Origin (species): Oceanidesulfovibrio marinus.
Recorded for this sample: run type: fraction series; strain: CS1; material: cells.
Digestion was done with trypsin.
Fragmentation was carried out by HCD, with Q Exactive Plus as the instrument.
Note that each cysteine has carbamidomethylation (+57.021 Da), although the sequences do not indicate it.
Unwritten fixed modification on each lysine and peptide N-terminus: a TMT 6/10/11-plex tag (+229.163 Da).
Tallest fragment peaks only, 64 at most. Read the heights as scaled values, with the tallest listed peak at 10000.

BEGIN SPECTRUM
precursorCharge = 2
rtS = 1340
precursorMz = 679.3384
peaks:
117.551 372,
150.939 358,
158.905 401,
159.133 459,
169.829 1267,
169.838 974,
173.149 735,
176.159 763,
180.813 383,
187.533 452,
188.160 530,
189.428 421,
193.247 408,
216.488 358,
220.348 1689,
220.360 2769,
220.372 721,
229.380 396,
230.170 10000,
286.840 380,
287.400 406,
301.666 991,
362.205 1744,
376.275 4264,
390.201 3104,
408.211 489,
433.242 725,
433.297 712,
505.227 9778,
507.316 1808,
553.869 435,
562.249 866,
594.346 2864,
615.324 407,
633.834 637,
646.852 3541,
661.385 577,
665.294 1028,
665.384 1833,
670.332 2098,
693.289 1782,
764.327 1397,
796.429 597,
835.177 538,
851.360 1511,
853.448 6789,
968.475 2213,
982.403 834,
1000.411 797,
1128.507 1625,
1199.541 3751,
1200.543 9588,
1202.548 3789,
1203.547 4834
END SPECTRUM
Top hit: CDGMASMK - almost certain, 99%
Modified residues: only the fixed ones; Precursor error: +1.2 ppm; Matched intensity: 53%; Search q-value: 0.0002; Source protein: sulfate adenylyltransferase (sat, A0A6P1ZKR7); Protein positions: 356-363; Observed mass: 1356.662 Da; Order not shown by the fragments: none
Interpreted peaks: cleaved tag = 230.170, a1 = 362.205, y1 = 376.275, b1 = 390.201, b2 = 505.227, y2 = 507.316, b3 = 562.249, y3 = 594.346, a4 = 665.294, y4 = 665.384, precursor-H2O^2 = 670.332, b4 = 693.289, b5 = 764.327, y5 = 796.429, b6 = 851.360, y6 = 853.448, y7 = 968.475, b7 = 982.403